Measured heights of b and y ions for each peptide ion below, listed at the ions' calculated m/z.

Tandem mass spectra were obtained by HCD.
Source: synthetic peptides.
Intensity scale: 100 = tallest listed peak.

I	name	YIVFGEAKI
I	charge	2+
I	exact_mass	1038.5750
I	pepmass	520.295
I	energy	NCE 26
132.1019 <3.00> "y1"
260.1969 <5.00> "y2"
277.1547 <52.98> "b2"
331.2340 <5.00> "y3"
376.2231 <11.00> "b3"
382.2211 <4.00> "y7 2+"
517.2980 <16.00> "y5"
523.2915 <1.00> "b4"
664.3665 <37.99> "y6"
763.4349 <100.00> "y7"
780.3926 <1.00> "b7"
876.5189 <7.00> "y8"
908.4876 <2.00> "b8"

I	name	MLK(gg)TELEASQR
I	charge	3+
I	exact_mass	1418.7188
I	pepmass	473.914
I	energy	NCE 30
175.1190 <12.00> "y1"
195.6084 <3.00> "y3 2+"
231.1270 <3.00> "y4 2+"
244.1385 <1.00> "b3 2+"
245.1318 <11.00> "b2"
303.1775 <8.00> "y2"
352.1903 <2.00> "y6 2+"
359.1836 <2.00> "b5 2+"
390.2096 <41.99> "y3"
415.7257 <1.00> "b6 2+"
461.2467 <100.00> "y4"
487.2697 <8.00> "b3"
588.3174 <16.00> "b4"
590.2892 <73.00> "y5"
644.8464 <5.00> "y10 2+"
703.3734 <20.00> "y6"
717.3600 <14.00> "b5"
830.4440 <7.00> "b6"
832.4159 <9.00> "y7"
933.4636 <11.00> "y8"
959.4866 <2.00> "b7"

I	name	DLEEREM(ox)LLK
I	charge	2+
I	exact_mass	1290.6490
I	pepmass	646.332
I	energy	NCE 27
147.1128 <99.02> "y1"
229.1183 <37.99> "b2"
260.1969 <58.01> "y2"
358.1609 <6.00> "b3"
373.2809 <6.00> "y3"
403.2336 <7.00> "y6 2+"
460.1949 <34.01> "b7 2+"
467.7549 <52.00> "y7 2+"
487.2035 <6.00> "b4"
516.7369 <37.01> "b8 2+"
520.3163 <8.00> "y4"
532.2762 <18.01> "y8 2+"
573.2790 <18.99> "b9 2+"
588.8183 <75.00> "y9 2+"
772.3472 <21.00> "b6"
919.3826 <36.01> "b7"
934.5026 <7.00> "y7"
1032.4667 <93.02> "b8"
1063.5452 <10.00> "y8"
1145.5507 <100.00> "b9"

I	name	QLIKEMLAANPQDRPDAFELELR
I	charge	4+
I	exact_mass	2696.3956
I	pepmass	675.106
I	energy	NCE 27
175.1190 <1.00> "y1"
242.1499 <3.00> "b2"
288.2030 <6.00> "y2"
355.2340 <2.00> "b3"
417.2456 <2.00> "y3"
428.7517 <2.00> "b7 2+"
464.2702 <6.00> "b8 2+"
499.7888 <4.00> "b9 2+"
529.2705 <48.00> "y13 3+"
530.3297 <4.00> "y4"
556.8102 <1.00> "b10 2+"
567.2848 <5.00> "y14 3+"
623.3329 <4.00> "y10 2+"
659.3723 <3.00> "y5"
680.8464 <5.00> "y11 2+"
743.4120 <3.00> "b6"
744.8757 <7.00> "y12 2+"
793.4021 <100.00> "y13 2+"
819.4249 <3.00> "y21 3+"
850.4235 <21.00> "y14 2+"
877.4778 <3.00> "y7"
885.9421 <14.00> "y15 2+"
921.4607 <9.00> "y16 2+"
927.5332 <4.00> "b8"
978.0027 <2.00> "y17 2+"
998.5703 <4.00> "b9"
1112.6133 <2.00> "b10"

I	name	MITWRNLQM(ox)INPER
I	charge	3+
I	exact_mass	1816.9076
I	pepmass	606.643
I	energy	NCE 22
245.1318 <18.01> "b2"
346.1795 <3.00> "b3"
388.1920 <1.00> "y6 2+"
401.2143 <6.00> "y3"
452.2213 <1.00> "y7 2+"
515.2573 <8.00> "y4"
522.2764 <4.00> "b8 2+"
595.7941 <7.00> "b9 2+"
628.3413 <5.00> "y5"
643.8353 <6.00> "y10 2+"
652.3361 <1.00> "b10 2+"
709.3576 <1.00> "b11 2+"
736.8750 <14.00> "y11 2+"
775.3767 <6.00> "y6"
787.3988 <100.00> "y12 2+"
843.9409 <11.00> "y13 2+"
903.4353 <2.00> "y7"
915.4869 <2.00> "b7"
1043.5455 <2.00> "b8"

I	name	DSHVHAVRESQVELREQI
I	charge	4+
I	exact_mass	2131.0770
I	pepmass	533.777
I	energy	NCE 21
132.1019 <14.64> "y1"
288.6299 <4.88> "b5 2+"
324.1484 <2.44> "b6 2+"
416.2023 <26.83> "b11 3+"
443.7533 <4.88> "y7 2+"
449.2251 <19.51> "b12 3+"
492.2393 <41.46> "b13 3+"
516.2545 <2.44> "b9 2+"
545.3042 <7.32> "y4"
581.9677 <9.75> "b15 3+"
623.7998 <60.99> "b11 2+"
624.9819 <7.32> "b16 3+"
644.0133 <7.32> "y16 3+"
658.3882 <26.83> "y5"
667.6681 <100.00> "b17 3+"
673.3340 <24.39> "b12 2+"
737.8553 <12.19> "b13 2+"
743.4046 <2.44> "y12 2+"
787.4308 <24.39> "y6"
886.4993 <2.44> "y7"

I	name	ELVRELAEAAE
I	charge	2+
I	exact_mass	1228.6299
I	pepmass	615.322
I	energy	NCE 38
148.0604 <83.98> "y1"
219.0975 <42.99> "y2"
243.1339 <13.00> "b2"
314.1767 <10.00> "b5 2+"
498.3035 <7.00> "b4"
627.3461 <13.00> "b5"
740.4301 <16.00> "b6"
811.4672 <35.01> "b7"
940.5098 <100.00> "b8"
987.5106 <5.00> "y9"
1011.5469 <37.01> "b9"
1082.5841 <9.00> "b10"

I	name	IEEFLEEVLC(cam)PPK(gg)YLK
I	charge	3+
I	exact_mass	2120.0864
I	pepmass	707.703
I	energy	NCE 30
147.1128 <5.00> "y1"
243.1339 <24.00> "b2"
260.1969 <3.00> "y2"
372.1765 <11.00> "b3"
423.2602 <2.00> "y3"
430.2554 <26.00> "y6 2+"
510.2708 <10.00> "y7 2+"
519.2449 <10.00> "b4"
566.8128 <2.00> "y8 2+"
616.3470 <3.00> "y9 2+"
632.3290 <4.00> "b5"
665.3981 <2.00> "y4"
761.3716 <7.00> "b6"
762.4509 <13.00> "y5"
859.5036 <100.00> "y6"
875.4658 <2.00> "y13 2+"
890.4142 <17.00> "b7"
989.4826 <14.00> "b8"
1019.5342 <34.01> "y7"
1132.6183 <18.01> "y8"
1231.6868 <5.00> "y9"
1489.7720 <2.00> "y11"

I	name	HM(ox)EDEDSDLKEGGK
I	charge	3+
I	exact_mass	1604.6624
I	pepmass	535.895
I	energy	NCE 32
147.1128 <18.01> "y1"
204.1343 <10.00> "y2"
259.6503 <10.00> "y5 2+"
261.1557 <47.00> "y3"
265.0892 <3.00> "b4 2+"
285.1016 <29.00> "b2"
316.1923 <100.00> "y6 2+"
329.6105 <4.00> "b5 2+"
373.7058 <15.00> "y7 2+"
387.1240 <5.00> "b6 2+"
390.1983 <66.02> "y4"
414.1442 <9.00> "b3"
417.2218 <83.98> "y8 2+"
430.6400 <3.00> "b7 2+"
474.7353 <17.00> "y9 2+"
518.2933 <81.01> "y5"
529.1711 <41.99> "b4"
539.2566 <11.00> "y10 2+"
596.7700 <8.00> "y11 2+"
631.3774 <48.00> "y6"
658.2137 <37.99> "b5"
661.2913 <16.00> "y12 2+"
673.2643 <8.00> "b11 2+"
701.7750 <3.00> "b12 2+"
730.2857 <4.00> "b13 2+"
734.8090 <21.00> "y13 2+"
746.4043 <31.01> "y7"
773.2407 <52.00> "b6"
833.4363 <25.00> "y8"
860.2727 <5.00> "b7"
948.4633 <13.00> "y9"
975.2996 <42.99> "b8"
1077.5059 <4.00> "y10"
1088.3837 <12.00> "b9"
1192.5328 <5.00> "y11"

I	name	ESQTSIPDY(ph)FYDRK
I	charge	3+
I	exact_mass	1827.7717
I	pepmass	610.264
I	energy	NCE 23
147.1128 <2.00> "y1"
217.0819 <2.00> "b2"
303.2139 <1.00> "y2"
345.1405 <1.00> "b3"
592.2446 <100.00> "y8 2+"
648.7867 <20.00> "y9 2+"
692.3027 <35.01> "y10 2+"
742.8265 <42.99> "y11 2+"
806.8558 <2.00> "y12 2+"
850.3718 <2.00> "y13 2+"
1183.4819 <8.00> "y8"

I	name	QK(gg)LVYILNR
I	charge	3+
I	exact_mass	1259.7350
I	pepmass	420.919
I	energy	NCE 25
175.1190 <7.00> "y1"
201.6266 <3.00> "y3 2+"
258.1686 <5.00> "y4 2+"
289.1619 <18.99> "y2"
339.7003 <3.00> "y5 2+"
371.2037 <1.00> "b2"
373.7134 <2.00> "b5 2+"
402.2459 <100.00> "y3"
484.2878 <6.00> "b3"
515.3300 <49.00> "y4"
583.3562 <11.00> "b4"
678.3933 <25.00> "y5"
746.4196 <22.00> "b5"
777.4617 <2.00> "y6"
859.5036 <4.00> "b6"

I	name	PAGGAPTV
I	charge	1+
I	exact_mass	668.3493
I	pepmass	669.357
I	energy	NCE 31
169.0972 <16.00> "b2"
219.1339 <11.00> "y2"
226.1186 <12.00> "b3"
283.1401 <37.01> "b4"
316.1867 <100.00> "y3"
354.1772 <98.00> "b5"
387.2238 <8.00> "y4"
451.2299 <8.00> "b6"
501.2667 <3.00> "y6"
552.2776 <6.00> "b7"
572.3038 <2.00> "y7"

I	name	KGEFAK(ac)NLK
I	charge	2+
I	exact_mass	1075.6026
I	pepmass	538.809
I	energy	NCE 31
147.1128 <30.00> "y1"
186.1237 <9.00> "b2"
260.1969 <13.00> "y2"
315.1663 <10.00> "b3"
352.1923 <6.00> "b6 2+"
374.2398 <20.00> "y3"
381.7291 <2.00> "y6 2+"
409.2138 <4.00> "b7 2+"
462.2347 <7.00> "b4"
465.7558 <3.00> "b8 2+"
533.2719 <11.00> "b5"
544.3453 <18.01> "y4"
615.3824 <25.00> "y5"
703.3774 <13.00> "b6"
762.4509 <30.00> "y6"
817.4203 <21.00> "b7"
891.4935 <22.00> "y7"
930.5043 <17.00> "b8"
948.5149 <100.00> "y8"